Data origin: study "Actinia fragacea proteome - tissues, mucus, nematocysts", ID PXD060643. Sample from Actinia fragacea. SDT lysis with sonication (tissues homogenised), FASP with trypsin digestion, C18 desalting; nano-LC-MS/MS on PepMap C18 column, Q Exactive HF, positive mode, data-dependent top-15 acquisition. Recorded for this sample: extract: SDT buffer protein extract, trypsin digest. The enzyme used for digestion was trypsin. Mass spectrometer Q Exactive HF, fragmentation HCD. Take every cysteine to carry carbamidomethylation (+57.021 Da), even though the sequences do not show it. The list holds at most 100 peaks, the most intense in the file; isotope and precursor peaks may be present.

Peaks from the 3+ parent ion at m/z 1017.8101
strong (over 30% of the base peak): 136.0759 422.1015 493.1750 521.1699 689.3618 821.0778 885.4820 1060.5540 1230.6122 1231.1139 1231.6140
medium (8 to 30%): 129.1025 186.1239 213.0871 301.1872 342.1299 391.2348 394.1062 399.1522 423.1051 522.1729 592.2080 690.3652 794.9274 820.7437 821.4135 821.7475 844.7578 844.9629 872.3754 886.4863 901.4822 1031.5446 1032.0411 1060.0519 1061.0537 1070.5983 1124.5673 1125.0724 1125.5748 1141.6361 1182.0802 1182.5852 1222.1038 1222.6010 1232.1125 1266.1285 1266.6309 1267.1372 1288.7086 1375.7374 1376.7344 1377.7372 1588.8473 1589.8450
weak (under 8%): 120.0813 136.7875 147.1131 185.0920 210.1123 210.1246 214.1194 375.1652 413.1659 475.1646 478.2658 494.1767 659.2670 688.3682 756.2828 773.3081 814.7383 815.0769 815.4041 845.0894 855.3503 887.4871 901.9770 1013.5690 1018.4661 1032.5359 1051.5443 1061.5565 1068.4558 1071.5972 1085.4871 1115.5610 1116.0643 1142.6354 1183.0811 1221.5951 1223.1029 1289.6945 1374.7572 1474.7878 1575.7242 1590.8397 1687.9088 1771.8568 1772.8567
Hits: unknown
Neutral mass: 3050.408 Da